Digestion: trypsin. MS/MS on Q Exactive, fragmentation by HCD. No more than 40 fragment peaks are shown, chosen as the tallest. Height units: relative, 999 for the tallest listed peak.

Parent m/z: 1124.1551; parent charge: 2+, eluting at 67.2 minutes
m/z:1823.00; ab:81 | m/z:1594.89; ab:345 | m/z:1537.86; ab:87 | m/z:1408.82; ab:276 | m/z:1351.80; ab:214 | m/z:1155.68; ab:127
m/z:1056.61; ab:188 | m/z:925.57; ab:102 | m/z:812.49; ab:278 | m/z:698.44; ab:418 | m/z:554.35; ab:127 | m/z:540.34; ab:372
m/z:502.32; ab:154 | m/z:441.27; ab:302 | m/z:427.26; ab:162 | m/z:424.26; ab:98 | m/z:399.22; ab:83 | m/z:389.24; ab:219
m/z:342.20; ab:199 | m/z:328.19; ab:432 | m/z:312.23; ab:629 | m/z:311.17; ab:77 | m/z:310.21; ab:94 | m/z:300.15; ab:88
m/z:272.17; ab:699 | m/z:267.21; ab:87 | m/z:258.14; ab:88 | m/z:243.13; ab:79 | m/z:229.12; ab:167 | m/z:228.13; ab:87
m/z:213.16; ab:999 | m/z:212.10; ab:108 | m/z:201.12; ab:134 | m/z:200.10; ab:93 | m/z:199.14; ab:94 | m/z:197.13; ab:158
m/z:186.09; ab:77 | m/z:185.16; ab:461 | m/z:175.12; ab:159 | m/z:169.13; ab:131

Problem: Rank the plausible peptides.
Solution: IVVIDIGEGPVVMINPVILEK - 0.99

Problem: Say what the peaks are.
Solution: y_3+ +LEK (389.24); y_4+ +I (502.32); y_6+ +PV (698.44); y_7+ +N (812.49); y_8+ +I (925.57); y_9+ +M (1056.61); y_10+ +V (1155.68); y_12+ +PV (1351.80); y_13+ +G (1408.82); y_14+ +E (1537.86); y_15+ +G (1594.89); y_17+ +DI (1823.00); b_2+ +IV (213.16); b_3+ +V (312.23); b_5+ +ID (540.34); y_2-H2O+ (258.14); a_2+ (185.16); int(PV-CO) (169.13); int(PV) (197.13); int(VV) (199.14); int(ID-CO) (201.12); int(NP) (212.10); int(IN) (228.13); int(ID) (229.12); int(LE) (243.13); int(IGE) (300.15); int(PVI) (310.21); int(NPV) (311.17); int(VID) (328.19); int(IDI) (342.20); int(IDIG) (399.22); int(INPV) (424.26); int(VVID) (427.26); int(VIDI) (441.27)